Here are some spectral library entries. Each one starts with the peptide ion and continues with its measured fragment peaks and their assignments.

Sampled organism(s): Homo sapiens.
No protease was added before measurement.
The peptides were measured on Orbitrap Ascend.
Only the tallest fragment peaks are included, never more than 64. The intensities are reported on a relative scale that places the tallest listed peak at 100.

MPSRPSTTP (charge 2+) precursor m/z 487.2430
Peak: 110.071 / 31
Peak: 116.071 / 51 y1
Peak: 171.113 / 2
Peak: 173.092 / 40
Peak: 181.097 / 2
Peak: 185.093 / 2
Peak: 187.108 / 2
Peak: 199.108 / 2 y2-H2O
Peak: 201.106 / 5 a2
Peak: 217.118 / 6 y2
Peak: 229.100 / 2 b2
Peak: 235.120 / 4
Peak: 286.177 / 2
Peak: 341.195 / 2 PSR internal
Peak: 373.211 / 2
Peak: 386.710 / 2
Peak: 390.704 / 3
Peak: 407.201 / 2
Peak: 415.712 / 2
Peak: 420.705 / 2 b8-H2O^2
Peak: 472.235 / 3 b4
Peak: 520.263 / 3
Peak: 551.296 / 2
Peak: 567.326 / 2
Peak: 626.325 / 2 PSRPST internal
Peak: 636.383 / 2
Peak: 644.337 / 27
Peak: 660.358 / 12
Peak: 664.380 / 9
Peak: 683.343 / 4
Peak: 688.354 / 35
Peak: 699.378 / 2
Peak: 705.369 / 4
Peak: 709.364 / 10
Peak: 714.328 / 2
Peak: 721.400 / 10
Peak: 727.374 / 20 y7-H2O
Peak: 729.372 / 3 a7
Peak: 739.353 / 5 b7-H2O
Peak: 739.413 / 6
Peak: 745.381 / 14 y7
Peak: 757.367 / 13 b7
Peak: 770.367 / 2
Peak: 772.411 / 2
Peak: 773.443 / 31
Peak: 775.380 / 7
Peak: 783.424 / 2
Peak: 796.373 / 3
Peak: 801.438 / 64
Peak: 806.421 / 4
Peak: 813.397 / 3
Peak: 814.387 / 14
Peak: 830.416 / 15
Peak: 836.463 / 89
Peak: 840.401 / 14 b8-H2O
Peak: 842.438 / 60 y8
Peak: 842.475 / 3
Peak: 858.426 / 37
Peak: 858.465 / 23
Peak: 876.468 / 3
Peak: 925.473 / 3
Peak: 937.461 / 4
Peak: 955.514 / 38
Peak: 973.524 / 100
Confidence: almost certain, 99%

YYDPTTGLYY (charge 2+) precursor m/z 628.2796
Peak: 119.049 / 4
Peak: 120.081 / 8
Peak: 132.112 / 3
Peak: 136.076 / 37 Y immonium
Peak: 140.027 / 2
Peak: 165.055 / 17
Peak: 182.081 / 31 y1
Peak: 183.113 / 3
Peak: 184.074 / 3
Peak: 212.172 / 3
Peak: 217.880 / 3
Peak: 221.130 / 3
Peak: 221.408 / 3
Peak: 299.140 / 14 a2
Peak: 303.086 / 7
Peak: 327.134 / 4 b2
Peak: 345.145 / 6 y2
Peak: 414.350 / 3
Peak: 422.968 / 3
Peak: 425.297 / 9
Peak: 428.053 / 3
Peak: 442.159 / 5 b3
Peak: 443.298 / 28
Peak: 444.311 / 23
Peak: 460.307 / 19
Peak: 461.309 / 100
Peak: 462.320 / 28
Peak: 506.694 / 4
Peak: 572.919 / 4
Peak: 588.283 / 4
Peak: 593.362 / 15
Peak: 610.359 / 19
Peak: 611.373 / 75
Peak: 619.325 / 5
Peak: 619.818 / 8
Peak: 667.488 / 5
Peak: 787.368 / 7
Peak: 798.340 / 5
Peak: 911.413 / 16 b8
Peak: 944.340 / 5
Peak: 961.398 / 15
Peak: 995.327 / 6
Peak: 1028.510 / 10
Peak: 1044.476 / 5
Confidence: almost certain, 99%

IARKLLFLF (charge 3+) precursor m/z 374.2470
Peak: 111.044 / 4
Peak: 113.060 / 5
Peak: 120.081 / 100 F immonium
Peak: 123.081 / 9
Peak: 135.080 / 4
Peak: 137.096 / 5
Peak: 139.076 / 5
Peak: 149.060 / 4
Peak: 151.076 / 3
Peak: 153.091 / 5
Peak: 155.071 / 6
Peak: 166.087 / 25 y1
Peak: 169.086 / 8
Peak: 184.073 / 10
Peak: 221.153 / 7
Peak: 233.165 / 7
Peak: 246.170 / 12
Peak: 259.124 / 6
Peak: 267.677 / 4
Peak: 271.144 / 6
Peak: 285.011 / 5
Peak: 288.007 / 26
Peak: 288.181 / 4
Peak: 293.175 / 4
Peak: 300.181 / 12
Peak: 315.122 / 5
Peak: 315.195 / 8
Peak: 321.169 / 10
Peak: 334.253 / 9
Peak: 339.181 / 10
Peak: 356.071 / 49
Peak: 356.976 / 18
Peak: 357.068 / 25
Peak: 357.131 / 6
Peak: 357.191 / 5
Peak: 358.068 / 62
Peak: 359.066 / 9
Peak: 421.785 / 6 b7^2
Peak: 456.185 / 4
Peak: 533.344 / 70
Peak: 538.950 / 5
Peak: 540.942 / 9
Peak: 542.942 / 9
Peak: 571.012 / 17
Peak: 573.006 / 30
Peak: 582.409 / 10 b5
Peak: 587.354 / 65
Peak: 599.437 / 5
Peak: 623.239 / 5
Peak: 659.260 / 8
Peak: 667.500 / 7 a6
Peak: 695.494 / 16 b6
Peak: 701.485 / 12
Peak: 728.401 / 4
Peak: 729.478 / 12
Peak: 747.465 / 43
Peak: 763.554 / 11
Peak: 769.546 / 7
Peak: 771.525 / 5
Peak: 780.590 / 12
Peak: 814.564 / 45 a7
Peak: 842.562 / 16 b7
Peak: 882.630 / 7
Peak: 927.653 / 16
Confidence: highly likely, 95%

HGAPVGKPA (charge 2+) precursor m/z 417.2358
Peak: 110.071 / 26 H immonium
Peak: 123.044 / 3
Peak: 126.936 / 3
Peak: 129.102 / 40
Peak: 136.076 / 12
Peak: 147.044 / 4
Peak: 152.071 / 4
Peak: 152.668 / 3
Peak: 169.134 / 9 PV-CO internal
Peak: 182.081 / 4
Peak: 186.124 / 22 GK internal
Peak: 187.108 / 100 y2
Peak: 195.088 / 26 b2
Peak: 197.129 / 5 PV internal
Peak: 230.150 / 4
Peak: 248.115 / 18 b3-H2O
Peak: 254.149 / 5 PVG internal
Peak: 260.052 / 3
Peak: 266.125 / 23 b3
Peak: 268.133 / 3
Peak: 293.025 / 3
Peak: 293.116 / 3
Peak: 295.176 / 4
Peak: 305.174 / 3
Peak: 314.185 / 4
Peak: 325.186 / 4 GAPV internal
Peak: 327.600 / 3
Peak: 346.976 / 9
Peak: 350.851 / 4
Peak: 360.854 / 5
Peak: 366.855 / 5
Peak: 372.534 / 4
Peak: 372.711 / 4 b8^2
Peak: 382.245 / 36 PVGK internal
Peak: 434.250 / 5 a5
Peak: 453.282 / 5
Peak: 454.725 / 4
Peak: 462.247 / 9 b5
Peak: 499.771 / 7
Peak: 519.268 / 14 b6
Peak: 564.639 / 5
Peak: 568.345 / 6 y6
Peak: 599.260 / 5
Peak: 647.364 / 39 b7
Peak: 696.405 / 6 y8
Peak: 706.647 / 6
Peak: 833.466 / 35 prec
Confidence: almost certain, 99%

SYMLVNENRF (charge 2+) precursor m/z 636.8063
Peak: 112.316 / 2
Peak: 120.081 / 6 F immonium
Peak: 129.103 / 2
Peak: 133.086 / 3
Peak: 136.076 / 9 Y immonium
Peak: 153.066 / 2
Peak: 178.086 / 3
Peak: 184.074 / 3
Peak: 185.165 / 2
Peak: 217.137 / 14 ML-CO internal
Peak: 223.108 / 94 a2
Peak: 230.361 / 2
Peak: 245.132 / 3 ML internal
Peak: 251.103 / 32 b2
Peak: 254.137 / 3
Peak: 267.116 / 4
Peak: 295.865 / 3
Peak: 322.188 / 3 y2
Peak: 332.164 / 2
Peak: 337.122 / 7
Peak: 382.143 / 28 b3
Peak: 436.229 / 13 y3
Peak: 467.233 / 3 a4
Peak: 495.227 / 10 b4
Peak: 514.239 / 4 NENR internal
Peak: 548.673 / 3
Peak: 565.275 / 7 y4
Peak: 613.311 / 4
Peak: 614.295 / 4
Peak: 631.316 / 3
Peak: 662.290 / 7 y5-NH3
Peak: 679.315 / 73 y5
Peak: 720.613 / 4
Peak: 744.398 / 4
Peak: 761.358 / 4 y6-NH3
Peak: 778.384 / 100 y6
Peak: 891.371 / 3
Peak: 891.468 / 95 y7
Peak: 954.721 / 4
Peak: 1009.480 / 5
Peak: 1022.509 / 85 y8
Confidence: almost certain, 99%

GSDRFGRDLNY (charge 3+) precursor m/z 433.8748
Peak: 110.071 / 3
Peak: 117.066 / 1 a2
Peak: 119.049 / 5
Peak: 120.081 / 8 F immonium
Peak: 123.044 / 1
Peak: 129.102 / 3
Peak: 134.089 / 1
Peak: 136.076 / 39 Y immonium
Peak: 147.044 / 2
Peak: 165.055 / 8
Peak: 182.081 / 9 y1
Peak: 188.071 / 3
Peak: 212.140 / 4
Peak: 244.130 / 2
Peak: 255.109 / 1
Peak: 265.165 / 2
Peak: 268.135 / 1
Peak: 291.112 / 2
Peak: 316.667 / 2
Peak: 370.748 / 1
Peak: 374.179 / 1
Peak: 375.119 / 3
Peak: 384.746 / 1
Peak: 388.693 / 2 b7^2
Peak: 406.861 / 1
Peak: 407.196 / 2
Peak: 410.214 / 4
Peak: 416.260 / 5
Peak: 417.696 / 4
Peak: 420.282 / 2
Peak: 446.246 / 1
Peak: 474.238 / 2
Peak: 487.227 / 1
Peak: 502.256 / 1
Peak: 511.264 / 1
Peak: 512.758 / 1
Peak: 542.253 / 1
Peak: 559.715 / 2
Peak: 561.255 / 1
Peak: 578.281 / 2 y9^2
Peak: 581.278 / 2
Peak: 606.373 / 3
Peak: 615.296 / 1
Peak: 624.317 / 1
Peak: 674.327 / 1
Peak: 703.350 / 1
Peak: 759.351 / 1 b7-NH3
Peak: 794.390 / 3
Peak: 859.450 / 4
Peak: 874.380 / 4 b8-NH3
Peak: 891.407 / 41 b8
Peak: 974.477 / 3
Peak: 977.492 / 4
Peak: 1004.493 / 14 b9
Peak: 1047.530 / 6
Peak: 1073.514 / 9
Peak: 1090.539 / 30
Peak: 1092.524 / 19
Peak: 1101.510 / 12 b10-NH3
Peak: 1118.522 / 100
Peak: 1138.527 / 11 y9-NH3
Peak: 1179.555 / 14
Peak: 1225.562 / 6 y10-NH3
Peak: 1308.520 / 1
Confidence: almost certain, 99%